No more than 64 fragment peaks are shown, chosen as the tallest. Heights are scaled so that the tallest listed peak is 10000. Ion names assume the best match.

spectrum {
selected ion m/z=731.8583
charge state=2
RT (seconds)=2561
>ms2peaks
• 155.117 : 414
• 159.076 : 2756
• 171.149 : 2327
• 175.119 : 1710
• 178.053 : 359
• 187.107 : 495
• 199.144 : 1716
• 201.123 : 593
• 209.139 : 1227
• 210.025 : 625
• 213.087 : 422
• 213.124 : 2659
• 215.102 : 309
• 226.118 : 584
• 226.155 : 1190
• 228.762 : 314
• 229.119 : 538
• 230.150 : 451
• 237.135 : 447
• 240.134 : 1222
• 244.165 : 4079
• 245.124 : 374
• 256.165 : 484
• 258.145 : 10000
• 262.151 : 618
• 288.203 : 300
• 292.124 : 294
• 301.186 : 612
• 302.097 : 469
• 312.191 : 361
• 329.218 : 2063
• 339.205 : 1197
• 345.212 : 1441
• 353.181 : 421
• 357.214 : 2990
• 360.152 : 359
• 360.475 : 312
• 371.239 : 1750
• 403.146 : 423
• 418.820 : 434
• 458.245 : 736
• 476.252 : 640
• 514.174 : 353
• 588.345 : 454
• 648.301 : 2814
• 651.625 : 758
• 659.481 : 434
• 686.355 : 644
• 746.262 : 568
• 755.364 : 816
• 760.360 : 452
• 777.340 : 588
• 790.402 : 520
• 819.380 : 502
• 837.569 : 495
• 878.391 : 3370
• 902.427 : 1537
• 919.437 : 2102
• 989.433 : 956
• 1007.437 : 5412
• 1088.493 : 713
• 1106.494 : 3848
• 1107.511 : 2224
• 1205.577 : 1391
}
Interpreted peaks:
y2: 244.165
y3: 345.212
y4: 476.252
y6: 648.301
y7: 777.340
y8: 878.391
y9: 1007.437
y10: 1106.494
y11: 1205.577
b2: 159.076
b3: 258.145
b4: 357.214
y2-H2O: 226.155
y4-H2O: 458.245
y10-H2O: 1088.493
b3-H2O: 240.134
b4-H2O: 339.205
a3: 230.150
a4: 329.218
int. VV-CO: 171.149
int. VV: 199.144
int. VE-CO: 201.123
int. VE: 229.119
int. GVV: 256.165
int. EGD: 302.097
int. TEGD: 403.146
First choice: TGVVVETEGDMTPK [high]
Modified residues: none
Molecular formula: C61H103N15O24S
Calculated mass: 1461.7021 Da
Precursor mass error: -0.0 ppm
Share of listed intensity explained: 65%
Bond coverage: 10 of 13
Residues the ladder does not order: T1-G2, G9-D10, P13-K14

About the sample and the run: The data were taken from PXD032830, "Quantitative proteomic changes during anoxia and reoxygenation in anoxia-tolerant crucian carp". The study asks how the proteome of the anoxia-tolerant crucian carp responds to anoxia and reoxygenation. Brain, heart and liver from fish kept in normoxia, five days of anoxia, or five days of anoxia plus one day of reoxygenation (six fish per group) were analysed by label-free proteomics. Sample conditions: organism: Carassius carassius. For digestion, trypsin was used. MS instrument: Q Exactive.